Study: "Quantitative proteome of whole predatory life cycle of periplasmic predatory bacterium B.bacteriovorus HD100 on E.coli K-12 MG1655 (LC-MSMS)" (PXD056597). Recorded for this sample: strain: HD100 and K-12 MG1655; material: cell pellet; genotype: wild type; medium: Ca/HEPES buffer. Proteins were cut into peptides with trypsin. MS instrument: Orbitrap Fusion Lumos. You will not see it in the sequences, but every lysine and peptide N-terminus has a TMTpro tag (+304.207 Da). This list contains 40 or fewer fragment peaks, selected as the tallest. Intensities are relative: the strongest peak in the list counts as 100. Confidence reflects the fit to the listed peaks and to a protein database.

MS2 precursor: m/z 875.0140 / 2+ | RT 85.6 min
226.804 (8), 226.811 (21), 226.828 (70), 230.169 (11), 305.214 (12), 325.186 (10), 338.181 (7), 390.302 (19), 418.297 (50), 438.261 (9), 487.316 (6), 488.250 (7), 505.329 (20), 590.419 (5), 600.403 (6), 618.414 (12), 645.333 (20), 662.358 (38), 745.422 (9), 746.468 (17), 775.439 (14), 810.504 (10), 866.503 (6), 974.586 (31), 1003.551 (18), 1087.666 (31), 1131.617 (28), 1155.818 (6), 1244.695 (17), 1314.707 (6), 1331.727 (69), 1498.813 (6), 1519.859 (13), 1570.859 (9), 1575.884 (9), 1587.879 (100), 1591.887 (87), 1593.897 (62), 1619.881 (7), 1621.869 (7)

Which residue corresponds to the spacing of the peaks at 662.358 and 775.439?
They sit 113.081 apart, and that matches leucine or isoleucine (L/I) (residue mass 113.084).

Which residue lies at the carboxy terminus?
Arginine, written R.

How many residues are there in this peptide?
12 residues in total.

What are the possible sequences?
ISIQEVIPNIYR
Match confidence: 99%
Other possibilities: none

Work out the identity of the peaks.
305.21: cleaved tag
325.19: internal-IPN
338.18: y2
390.30: a1
418.30: b1
487.32: b2-H2O
488.25: internal-PNIY
505.33: b2
590.42: a3
600.40: b3-H2O
618.41: b3
645.33: y5-NH3
662.36: y5
746.47: b4
775.44: y6
866.50: precursor-NH3²⁺
974.59: b6
1003.55: y8
1087.67: b7
1131.62: y9
1244.70: y10
1314.71: y11-NH3
1331.73: y11

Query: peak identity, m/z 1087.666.
m/z 1087.666, ion b7, the first 7 residues (ISIQEVI), charge 1+.

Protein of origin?
Probable potassium transport system protein Kup (kup, Q6MLL0), residues 565 to 576.

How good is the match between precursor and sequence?
Calculated m/z: 875.0151; error: -1.3 ppm.

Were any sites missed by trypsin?
The peptide contains none.